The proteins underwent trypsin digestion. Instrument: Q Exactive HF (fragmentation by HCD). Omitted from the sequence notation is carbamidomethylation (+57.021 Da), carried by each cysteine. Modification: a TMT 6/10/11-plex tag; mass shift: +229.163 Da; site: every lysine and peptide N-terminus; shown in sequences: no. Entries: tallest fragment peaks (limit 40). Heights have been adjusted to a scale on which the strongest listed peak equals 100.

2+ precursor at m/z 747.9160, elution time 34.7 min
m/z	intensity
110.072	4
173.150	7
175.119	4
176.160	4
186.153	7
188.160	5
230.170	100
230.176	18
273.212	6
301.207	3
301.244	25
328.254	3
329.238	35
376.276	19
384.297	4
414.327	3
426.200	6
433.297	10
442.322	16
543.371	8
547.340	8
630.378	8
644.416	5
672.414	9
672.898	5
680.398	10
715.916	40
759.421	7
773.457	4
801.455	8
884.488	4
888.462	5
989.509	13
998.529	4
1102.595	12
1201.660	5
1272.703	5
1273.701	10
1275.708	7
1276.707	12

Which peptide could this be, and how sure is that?
VITEEM(ox)NGK
Reliability: 99%
Lower-ranked matches: none close

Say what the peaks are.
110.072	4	none
173.150	7	none
175.119	4	none
176.160	4	none
186.153	7	none
188.160	5	none
230.170	100	whole tag
230.176	18	none
273.212	6	none
301.207	3	none
301.244	25	a(1)
328.254	3	none
329.238	35	b(1)
376.276	19	y(1)
384.297	4	none
414.327	3	a(2)
426.200	6	none
433.297	10	y(2)
442.322	16	b(2)
543.371	8	b(3)
547.340	8	y(3)
630.378	8	y(4)-CH4SO
644.416	5	a(4)
672.414	9	b(4)
672.898	5	none
680.398	10	none
715.916	40	parent-CH4SO++
759.421	7	y(5)-CH4SO
773.457	4	a(5)
801.455	8	b(5)
884.488	4	b(6)-CH4SO
888.462	5	y(6)-CH4SO
989.509	13	y(7)-CH4SO
998.529	4	b(7)-CH4SO
1102.595	12	y(8)-CH4SO
1201.660	5	none
1272.703	5	none
1273.701	10	none
1275.708	7	none
1276.707	12	none

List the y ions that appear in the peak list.
y1, y2 and y3.

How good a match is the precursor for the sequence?
Calculated m/z 747.9155 implies an error of +0.6 ppm.

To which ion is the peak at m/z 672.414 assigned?
At m/z 672.414: b(4), corresponding to the first 4 residues (VITE), charge 1+.

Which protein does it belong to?
Band 4.1-like protein 2 (EPB41L2, O43491), residues 704 to 712.